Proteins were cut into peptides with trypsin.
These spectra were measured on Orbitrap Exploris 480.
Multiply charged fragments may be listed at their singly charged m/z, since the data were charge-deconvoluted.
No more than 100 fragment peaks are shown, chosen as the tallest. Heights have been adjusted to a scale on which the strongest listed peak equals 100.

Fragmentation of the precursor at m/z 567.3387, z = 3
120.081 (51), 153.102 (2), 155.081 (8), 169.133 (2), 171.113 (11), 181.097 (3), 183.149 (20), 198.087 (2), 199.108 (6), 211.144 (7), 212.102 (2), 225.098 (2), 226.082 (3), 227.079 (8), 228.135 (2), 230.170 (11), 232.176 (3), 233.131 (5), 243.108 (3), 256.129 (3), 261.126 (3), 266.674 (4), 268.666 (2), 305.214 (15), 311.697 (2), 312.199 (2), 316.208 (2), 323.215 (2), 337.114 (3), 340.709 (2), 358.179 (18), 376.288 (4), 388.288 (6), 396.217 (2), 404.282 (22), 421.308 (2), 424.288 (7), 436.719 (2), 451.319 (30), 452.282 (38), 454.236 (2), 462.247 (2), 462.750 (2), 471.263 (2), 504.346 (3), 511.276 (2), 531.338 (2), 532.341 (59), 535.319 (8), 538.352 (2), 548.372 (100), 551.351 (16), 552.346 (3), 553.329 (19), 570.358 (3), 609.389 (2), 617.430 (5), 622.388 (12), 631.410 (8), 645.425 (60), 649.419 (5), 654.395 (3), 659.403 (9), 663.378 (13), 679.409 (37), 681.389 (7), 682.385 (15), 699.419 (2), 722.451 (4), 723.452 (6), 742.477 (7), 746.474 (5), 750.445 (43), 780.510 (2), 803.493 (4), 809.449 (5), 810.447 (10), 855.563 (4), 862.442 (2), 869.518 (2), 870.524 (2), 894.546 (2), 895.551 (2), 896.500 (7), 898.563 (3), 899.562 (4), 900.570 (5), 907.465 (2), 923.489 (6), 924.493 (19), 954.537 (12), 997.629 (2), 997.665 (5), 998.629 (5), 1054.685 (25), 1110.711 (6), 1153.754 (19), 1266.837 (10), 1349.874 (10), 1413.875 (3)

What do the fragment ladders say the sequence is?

Charge 3+ and m/z 567.3387 put the neutral mass of the precursor at 1698.994 Da.

Start at 19.018 (water plus a proton) and follow the y series from the C-terminus:
y1 451.319: +432.301 = K(+304.21)
y2 548.372: +97.053 = P
y3 649.419: +101.047 = T
y4 746.474: +97.055 = P
y5 803.493: +57.019 = G
Final y -> MH+: 896.51 = a gap, left open

Here is the b series, read from the N-terminus and starting from a proton (1.007):
b1 452.282: +451.275 = F with the terminal +304.21
b2 551.351: +99.069 = V
b3 622.388: +71.037 = A
b4 679.409: +57.021 = G
b5 750.445: +71.036 = A
b7 954.537: +204.092 = tentatively F + G, order unknown

Across the two ladders, b 750.445 to the complement of y 803.493: 147.07 = F

So the match is [+304.2071]-FVAGAFGPTPK[+304.2071], and its mass works out to 1698.995 Da.

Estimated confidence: secure, 99%
Fragment annotation:
* 120.081 = immonium F
* 228.135 = internal VAG
* 256.129 = internal GPT
* 305.214 = tag ion
* 316.208 = y3-H2O++
* 424.288 = a1
* 451.319 = y1
* 452.282 = b1
* 548.372 = y2
* 551.351 = b2
* 622.388 = b3
* 631.410 = y3-H2O
* 649.419 = y3
* 679.409 = b4
* 722.451 = a5
* 746.474 = y4
* 750.445 = b5
* 803.493 = y5
* 954.537 = b7